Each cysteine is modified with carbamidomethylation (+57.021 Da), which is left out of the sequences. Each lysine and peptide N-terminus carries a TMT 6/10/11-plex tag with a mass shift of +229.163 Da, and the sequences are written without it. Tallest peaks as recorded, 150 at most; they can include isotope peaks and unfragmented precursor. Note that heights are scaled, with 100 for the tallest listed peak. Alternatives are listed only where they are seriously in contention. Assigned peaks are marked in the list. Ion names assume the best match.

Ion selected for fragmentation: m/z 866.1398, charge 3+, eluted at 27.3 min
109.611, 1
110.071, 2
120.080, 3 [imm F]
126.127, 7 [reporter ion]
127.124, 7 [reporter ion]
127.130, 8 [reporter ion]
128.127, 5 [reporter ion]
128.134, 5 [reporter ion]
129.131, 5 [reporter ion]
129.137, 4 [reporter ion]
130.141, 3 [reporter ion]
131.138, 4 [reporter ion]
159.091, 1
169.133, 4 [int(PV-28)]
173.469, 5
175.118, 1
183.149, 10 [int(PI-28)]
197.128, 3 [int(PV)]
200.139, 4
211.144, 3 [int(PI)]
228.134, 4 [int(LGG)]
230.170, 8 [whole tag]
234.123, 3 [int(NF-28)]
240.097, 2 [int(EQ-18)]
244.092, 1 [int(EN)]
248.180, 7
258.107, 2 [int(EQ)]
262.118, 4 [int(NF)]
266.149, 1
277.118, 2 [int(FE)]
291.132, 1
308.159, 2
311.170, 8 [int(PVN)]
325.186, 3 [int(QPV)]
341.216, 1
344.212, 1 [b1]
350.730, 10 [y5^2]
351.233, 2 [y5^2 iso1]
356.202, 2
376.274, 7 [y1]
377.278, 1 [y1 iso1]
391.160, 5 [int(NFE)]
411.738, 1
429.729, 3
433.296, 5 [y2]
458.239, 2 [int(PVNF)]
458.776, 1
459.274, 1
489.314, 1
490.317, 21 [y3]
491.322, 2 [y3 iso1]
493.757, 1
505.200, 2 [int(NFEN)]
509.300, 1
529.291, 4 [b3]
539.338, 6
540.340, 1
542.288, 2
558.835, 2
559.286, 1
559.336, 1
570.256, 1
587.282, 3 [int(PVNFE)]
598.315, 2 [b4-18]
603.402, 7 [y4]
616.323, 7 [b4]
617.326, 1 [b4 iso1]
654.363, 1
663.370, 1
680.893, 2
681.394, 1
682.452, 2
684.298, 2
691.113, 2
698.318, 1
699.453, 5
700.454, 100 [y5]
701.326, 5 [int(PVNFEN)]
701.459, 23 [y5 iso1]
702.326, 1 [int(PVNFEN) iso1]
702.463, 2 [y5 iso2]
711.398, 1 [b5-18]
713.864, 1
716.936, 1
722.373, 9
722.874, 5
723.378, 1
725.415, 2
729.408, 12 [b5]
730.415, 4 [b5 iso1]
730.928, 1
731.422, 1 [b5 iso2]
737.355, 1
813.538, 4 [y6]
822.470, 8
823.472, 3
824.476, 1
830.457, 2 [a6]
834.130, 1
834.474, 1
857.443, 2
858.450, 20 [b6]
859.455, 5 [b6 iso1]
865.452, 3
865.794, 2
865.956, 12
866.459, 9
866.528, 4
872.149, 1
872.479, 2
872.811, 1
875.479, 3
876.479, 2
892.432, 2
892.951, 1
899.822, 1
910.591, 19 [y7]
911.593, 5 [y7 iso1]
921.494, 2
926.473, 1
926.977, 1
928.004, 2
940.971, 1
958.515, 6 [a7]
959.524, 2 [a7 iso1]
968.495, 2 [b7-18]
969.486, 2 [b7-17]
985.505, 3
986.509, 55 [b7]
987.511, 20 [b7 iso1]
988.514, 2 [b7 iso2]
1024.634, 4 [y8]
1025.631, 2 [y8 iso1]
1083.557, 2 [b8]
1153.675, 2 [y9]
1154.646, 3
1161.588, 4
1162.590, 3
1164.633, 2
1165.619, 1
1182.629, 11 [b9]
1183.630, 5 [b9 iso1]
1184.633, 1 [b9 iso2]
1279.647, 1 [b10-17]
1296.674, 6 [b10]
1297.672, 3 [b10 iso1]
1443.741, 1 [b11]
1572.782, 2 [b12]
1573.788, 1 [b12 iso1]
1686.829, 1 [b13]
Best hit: NGQSIEQPVNFENPIPLGGK (confident)
Mods: only the fixed ones
Theoretical neutral mass: 2595.4062 Da
Cleavages seen: 18 of 19
Protein's organism: Chaetomium thermophilum
Precursor neutral mass: 2595.398 Da
Residues the ladder does not order: G2-Q3

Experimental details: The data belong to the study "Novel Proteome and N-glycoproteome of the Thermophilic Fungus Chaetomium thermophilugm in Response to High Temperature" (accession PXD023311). Source organism: Thermochaetoides thermophila. Conditions of this sample: strain: CGMCC 3.17990; material: mycelium; medium: CCM medium; time: 3 days growth; temperature: 30, 50 and 55 °C mixed in one TMT set; fraction: 5. Proteins were cut into peptides with trypsin. Fragmentation: HCD; instrument: Q Exactive Plus.